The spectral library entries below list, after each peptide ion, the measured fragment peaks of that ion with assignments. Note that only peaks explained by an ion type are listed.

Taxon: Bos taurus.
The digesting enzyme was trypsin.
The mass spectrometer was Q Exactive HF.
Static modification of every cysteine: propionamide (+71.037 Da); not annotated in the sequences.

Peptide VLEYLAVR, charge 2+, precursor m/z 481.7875
BEGIN PEAKS
> 72.081:0.57 immonium V
> 84.045:0.06 immonium E-H2O
> 86.097:1.00 immonium L/I
> 102.055:0.06 immonium E
> 136.076:0.37 immonium Y
> 158.091:0.02 y1-NH3
> 171.113:0.04 internal-AV
> 175.119:0.19 y1
> 185.165:0.63 a2
> 213.160:0.28 b2
> 215.138:0.06 internal-LE-CO
> 225.123:0.03 internal-LE-H2O
> 243.133:0.06 internal-LE
> 249.160:0.31 internal-YL-CO
> 274.187:0.04 y2
> 277.155:0.07 internal-YL
> 328.196:0.03 y3-NH3
> 345.223:0.09 y3
> 406.199:0.04 internal-LEY
> 458.307:0.13 y4
> 621.374:0.25 y5
> 733.390:0.03 y6-NH3
> 750.412:0.45 y6
> 863.491:0.05 y7
END PEAKS
How sure: firm, 99%